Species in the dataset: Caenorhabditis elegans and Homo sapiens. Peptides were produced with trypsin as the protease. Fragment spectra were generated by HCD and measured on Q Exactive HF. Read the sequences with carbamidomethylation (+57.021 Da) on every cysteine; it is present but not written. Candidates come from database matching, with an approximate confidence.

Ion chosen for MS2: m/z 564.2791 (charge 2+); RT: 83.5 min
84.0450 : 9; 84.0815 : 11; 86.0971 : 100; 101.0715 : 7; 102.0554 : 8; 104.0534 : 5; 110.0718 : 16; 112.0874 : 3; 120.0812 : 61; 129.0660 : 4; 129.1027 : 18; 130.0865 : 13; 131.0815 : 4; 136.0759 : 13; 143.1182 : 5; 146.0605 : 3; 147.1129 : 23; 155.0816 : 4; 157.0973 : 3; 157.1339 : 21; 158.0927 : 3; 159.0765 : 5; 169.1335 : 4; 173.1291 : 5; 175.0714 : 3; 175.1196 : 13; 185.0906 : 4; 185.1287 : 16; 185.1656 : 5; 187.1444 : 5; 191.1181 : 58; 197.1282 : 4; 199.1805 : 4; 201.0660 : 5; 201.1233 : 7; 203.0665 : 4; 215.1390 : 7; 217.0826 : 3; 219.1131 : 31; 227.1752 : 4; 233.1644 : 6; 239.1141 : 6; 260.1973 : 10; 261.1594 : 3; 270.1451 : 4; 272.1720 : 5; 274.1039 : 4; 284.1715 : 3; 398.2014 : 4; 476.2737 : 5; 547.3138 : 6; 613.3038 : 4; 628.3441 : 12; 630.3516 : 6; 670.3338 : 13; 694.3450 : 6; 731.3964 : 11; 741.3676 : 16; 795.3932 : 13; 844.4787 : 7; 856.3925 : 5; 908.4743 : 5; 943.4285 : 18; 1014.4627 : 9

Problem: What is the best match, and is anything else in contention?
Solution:
1. IASDAGGFFSR | high, 99%

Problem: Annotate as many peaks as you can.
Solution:
86.0971 L/I immonium
120.0812 F immonium
157.1339 a2
943.4285 y9
185.1287 b2
741.3676 y7
670.3338 y6
175.1196 y1
1014.4627 y10
856.3925 y8
274.1039 int(ASD)
613.3038 y5
158.0927 y1-NH3
112.0874 R-NH3 immonium

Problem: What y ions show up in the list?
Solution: y1, y5, y6, y7, y8, y9 and y10.

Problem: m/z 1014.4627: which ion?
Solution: The m/z 1014.4627 peak is y10, meaning the last 10 residues (ASDAGGFFSR), charge 1+.

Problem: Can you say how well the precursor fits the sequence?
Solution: m/z calculated: 564.2776. Resulting error: +2.6 ppm.

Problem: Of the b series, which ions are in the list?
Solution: b2.